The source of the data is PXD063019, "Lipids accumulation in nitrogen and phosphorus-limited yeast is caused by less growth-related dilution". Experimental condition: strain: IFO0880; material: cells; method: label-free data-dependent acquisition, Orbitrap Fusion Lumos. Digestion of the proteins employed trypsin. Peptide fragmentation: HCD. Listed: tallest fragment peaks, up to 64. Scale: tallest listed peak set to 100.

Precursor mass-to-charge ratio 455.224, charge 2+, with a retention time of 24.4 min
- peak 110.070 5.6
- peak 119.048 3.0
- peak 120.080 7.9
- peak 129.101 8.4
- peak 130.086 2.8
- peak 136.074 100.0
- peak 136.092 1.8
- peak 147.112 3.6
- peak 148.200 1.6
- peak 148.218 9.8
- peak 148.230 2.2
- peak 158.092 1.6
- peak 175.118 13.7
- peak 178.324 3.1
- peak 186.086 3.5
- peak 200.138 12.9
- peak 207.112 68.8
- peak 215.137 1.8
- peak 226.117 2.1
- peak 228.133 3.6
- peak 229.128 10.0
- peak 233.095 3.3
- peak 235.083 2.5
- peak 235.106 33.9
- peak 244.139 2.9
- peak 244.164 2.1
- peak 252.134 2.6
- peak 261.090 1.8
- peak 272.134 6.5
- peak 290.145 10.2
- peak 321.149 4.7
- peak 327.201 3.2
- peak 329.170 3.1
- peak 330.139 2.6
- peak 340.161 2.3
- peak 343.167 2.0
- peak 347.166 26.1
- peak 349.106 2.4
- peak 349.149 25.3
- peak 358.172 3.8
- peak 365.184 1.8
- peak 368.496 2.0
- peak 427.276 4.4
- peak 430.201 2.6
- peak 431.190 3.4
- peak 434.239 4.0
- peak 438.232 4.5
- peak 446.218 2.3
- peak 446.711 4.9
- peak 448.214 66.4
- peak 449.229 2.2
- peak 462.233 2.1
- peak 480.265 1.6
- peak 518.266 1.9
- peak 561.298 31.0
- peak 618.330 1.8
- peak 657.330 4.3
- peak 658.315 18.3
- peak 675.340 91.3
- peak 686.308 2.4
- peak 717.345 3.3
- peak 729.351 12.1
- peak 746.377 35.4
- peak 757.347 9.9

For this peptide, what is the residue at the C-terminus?
That is arginine (R).

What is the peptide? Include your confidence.
YANLGSER
Confidence in the match: 99%

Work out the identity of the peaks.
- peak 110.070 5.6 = ?
- peak 119.048 3.0 = ?
- peak 120.080 7.9 = ?
- peak 129.101 8.4 = ?
- peak 130.086 2.8 = ?
- peak 136.074 100.0 = imm Y
- peak 136.092 1.8 = ?
- peak 147.112 3.6 = ?
- peak 148.200 1.6 = ?
- peak 148.218 9.8 = ?
- peak 148.230 2.2 = ?
- peak 158.092 1.6 = y1-NH3
- peak 175.118 13.7 = y1
- peak 178.324 3.1 = ?
- peak 186.086 3.5 = AN internal
- peak 200.138 12.9 = NL-CO internal
- peak 207.112 68.8 = a2
- peak 215.137 1.8 = ?
- peak 226.117 2.1 = ?
- peak 228.133 3.6 = NL internal
- peak 229.128 10.0 = ?
- peak 233.095 3.3 = ?
- peak 235.083 2.5 = ?
- peak 235.106 33.9 = b2
- peak 244.139 2.9 = ?
- peak 244.164 2.1 = ?
- peak 252.134 2.6 = ?
- peak 261.090 1.8 = ?
- peak 272.134 6.5 = ?
- peak 290.145 10.2 = ?
- peak 321.149 4.7 = ?
- peak 327.201 3.2 = ?
- peak 329.170 3.1 = y6-H2O(2+)
- peak 330.139 2.6 = ?
- peak 340.161 2.3 = ?
- peak 343.167 2.0 = ?
- peak 347.166 26.1 = ?
- peak 349.106 2.4 = ?
- peak 349.149 25.3 = b3
- peak 358.172 3.8 = ?
- peak 365.184 1.8 = ?
- peak 368.496 2.0 = ?
- peak 427.276 4.4 = ?
- peak 430.201 2.6 = y4-H2O
- peak 431.190 3.4 = y4-NH3
- peak 434.239 4.0 = a4
- peak 438.232 4.5 = ?
- peak 446.218 2.3 = prec-H2O(2+)
- peak 446.711 4.9 = prec-NH3(2+)
- peak 448.214 66.4 = y4
- peak 449.229 2.2 = ?
- peak 462.233 2.1 = b4
- peak 480.265 1.6 = ?
- peak 518.266 1.9 = ?
- peak 561.298 31.0 = y5
- peak 618.330 1.8 = ?
- peak 657.330 4.3 = y6-H2O
- peak 658.315 18.3 = y6-NH3
- peak 675.340 91.3 = y6
- peak 686.308 2.4 = ?
- peak 717.345 3.3 = ?
- peak 729.351 12.1 = y7-NH3
- peak 746.377 35.4 = y7
- peak 757.347 9.9 = ?

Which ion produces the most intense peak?
Peak at m/z 136.074, assigned imm Y: the immonium ion of tyrosine.